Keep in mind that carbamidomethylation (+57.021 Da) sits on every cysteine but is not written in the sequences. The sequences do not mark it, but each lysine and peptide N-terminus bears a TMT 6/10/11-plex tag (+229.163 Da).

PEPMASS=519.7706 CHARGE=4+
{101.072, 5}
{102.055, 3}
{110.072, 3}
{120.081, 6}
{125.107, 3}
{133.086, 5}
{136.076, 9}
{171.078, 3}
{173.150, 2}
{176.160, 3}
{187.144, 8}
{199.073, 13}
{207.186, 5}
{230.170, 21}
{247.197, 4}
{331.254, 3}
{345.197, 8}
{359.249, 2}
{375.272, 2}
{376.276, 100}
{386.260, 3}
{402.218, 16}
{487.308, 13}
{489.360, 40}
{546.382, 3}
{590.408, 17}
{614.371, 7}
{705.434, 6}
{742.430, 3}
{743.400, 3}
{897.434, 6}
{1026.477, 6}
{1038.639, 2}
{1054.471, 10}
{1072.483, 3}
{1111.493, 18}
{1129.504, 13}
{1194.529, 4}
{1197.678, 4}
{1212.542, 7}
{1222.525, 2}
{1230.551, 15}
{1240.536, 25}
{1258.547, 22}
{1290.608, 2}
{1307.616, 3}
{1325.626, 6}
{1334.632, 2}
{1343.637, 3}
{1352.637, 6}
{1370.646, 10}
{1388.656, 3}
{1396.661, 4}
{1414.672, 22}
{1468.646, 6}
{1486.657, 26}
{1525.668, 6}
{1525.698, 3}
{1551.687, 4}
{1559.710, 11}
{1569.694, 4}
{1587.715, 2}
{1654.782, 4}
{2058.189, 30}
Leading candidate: DGIVQYEGELDTLK with a calcium ion in place of two protons (+37.947 Da) (unlocalised) (prob. 0.90)
Taxon: Staphylococcus aureus; Precursor neutral mass: 2075.053 Da
Peaks accounted for: imm Q at 101.07; imm E at 102.06; imm Y at 136.08; intact tag at 230.17; b_1 at 345.20; y_1-NH3 at 359.25; y_1 at 376.28; b_2 at 402.22; a_3 at 487.31; y_2 at 489.36; y_3 at 590.41; b_4 at 614.37; y_4 at 705.43; b_5 at 742.43; b_7-H2O at 1054.47; b_7 at 1072.48; b_8-H2O at 1111.49; b_8 at 1129.50; a_9 at 1230.55; b_9-H2O at 1240.54; b_9 at 1258.55; y_9 at 1334.63; b_11-H2O at 1468.65; b_11 at 1486.66; a_12 at 1559.71; b_12-H2O at 1569.69; b_12 at 1587.72

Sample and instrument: Organism(s): Staphylococcus aureus. The sample: tmt mix: ticagrelor doses and temperatures (2D thermal proteome profiling). The protein sample was treated with trypsin for digestion. Measured on Q Exactive.